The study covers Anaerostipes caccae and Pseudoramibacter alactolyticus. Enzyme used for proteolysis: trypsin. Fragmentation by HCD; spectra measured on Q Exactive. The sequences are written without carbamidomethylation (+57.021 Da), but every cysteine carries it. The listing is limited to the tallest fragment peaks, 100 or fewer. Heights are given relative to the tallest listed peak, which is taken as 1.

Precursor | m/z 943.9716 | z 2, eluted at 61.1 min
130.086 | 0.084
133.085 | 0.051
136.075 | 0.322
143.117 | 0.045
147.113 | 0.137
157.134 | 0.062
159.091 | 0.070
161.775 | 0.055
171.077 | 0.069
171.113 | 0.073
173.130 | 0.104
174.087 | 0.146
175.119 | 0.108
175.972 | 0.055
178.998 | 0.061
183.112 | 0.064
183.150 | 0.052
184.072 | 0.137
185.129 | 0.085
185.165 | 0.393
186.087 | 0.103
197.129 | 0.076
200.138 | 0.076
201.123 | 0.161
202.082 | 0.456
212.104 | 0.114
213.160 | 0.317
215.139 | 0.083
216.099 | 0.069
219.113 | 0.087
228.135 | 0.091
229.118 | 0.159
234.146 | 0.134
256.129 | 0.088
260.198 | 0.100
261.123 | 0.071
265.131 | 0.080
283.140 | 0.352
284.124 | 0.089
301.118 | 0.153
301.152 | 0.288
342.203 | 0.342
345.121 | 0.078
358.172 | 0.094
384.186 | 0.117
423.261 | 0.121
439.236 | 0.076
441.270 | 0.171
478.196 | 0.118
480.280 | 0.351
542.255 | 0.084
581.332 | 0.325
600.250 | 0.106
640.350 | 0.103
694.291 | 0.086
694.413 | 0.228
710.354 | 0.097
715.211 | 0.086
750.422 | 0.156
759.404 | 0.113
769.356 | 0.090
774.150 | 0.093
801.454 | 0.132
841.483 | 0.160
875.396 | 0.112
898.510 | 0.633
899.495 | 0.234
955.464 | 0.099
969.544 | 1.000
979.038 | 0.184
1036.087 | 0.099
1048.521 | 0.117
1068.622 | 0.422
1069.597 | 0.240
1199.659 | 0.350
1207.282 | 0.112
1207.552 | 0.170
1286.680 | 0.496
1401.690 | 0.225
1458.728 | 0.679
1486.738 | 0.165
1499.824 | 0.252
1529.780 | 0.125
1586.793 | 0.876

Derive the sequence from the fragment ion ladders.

The precursor ion (m/z 943.9716, charge 2+) has a neutral mass of 1885.929 Da.

From a start of water plus a proton (19.018), the y ions read from the C-terminal end:
y1 147.113: +128.095 = K
y2 260.198: +113.085 = L/I
y3 423.261: +163.063 = Y
y4 480.280: +57.019 = G
y5 581.332: +101.052 = T
y6 694.413: +113.081 = L/I
y7 841.483: +147.070 = F
y8 898.510: +57.027 = G
y9 969.544: +71.034 = A
y10 1068.622: +99.078 = V
y11 1199.659: +131.037 = M
y12 1286.680: +87.021 = S
y13 1401.690: +115.010 = D
y14 1458.728: +57.038 = G
y15 1529.780: +71.052 = A
y16 1586.793: +57.013 = G
Between the last y ion and the whole peptide (MH+): 300.14 = a stretch that the mass alone does not identify

b ladder from the N-terminus, baseline proton = 1.007:
b2 202.082: +201.075 = perhaps N + S (order unknown)
b3 301.152: +99.070 = V
b4 358.172: +57.020 = G

These singly charged ions give only part of the sequence: <201.075>VGAGDSMVAGFLTGYLK. L stands for leucine or isoleucine, which have the same mass.

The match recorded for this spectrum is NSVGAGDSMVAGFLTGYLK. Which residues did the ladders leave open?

The gap of 201.075 is NS, calculated 201.075.
Calculated mass 1885.924 Da; observed 1885.929 Da.

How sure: almost certain, 99%
Ion assignments: 969.544 [y9], 1586.793 [y16], 1458.728 [y14], 898.510 [y8], 1286.680 [y12], 202.082 [b2], 1068.622 [y10], 283.140 [b3-H2O], 480.280 [y4], 1199.659 [y11], 581.332 [y5], 136.075 [imm. Y], 301.152 [b3], 694.413 [y6], 1401.690 [y13], 841.483 [y7], 174.087 [a2], 147.113 [y1], 184.072 [b2-H2O], 1529.780 [y15], 423.261 [y3], 186.087 [internal-GAG], 260.198 [y2], 358.172 [b4], 228.135 [internal-VGA], 284.124 [b3-NH3], 130.086 [y1-NH3], 215.139 [internal-LT], 197.129 [internal-LT-H2O], 171.113 [internal-VA], 143.117 [internal-VA-CO]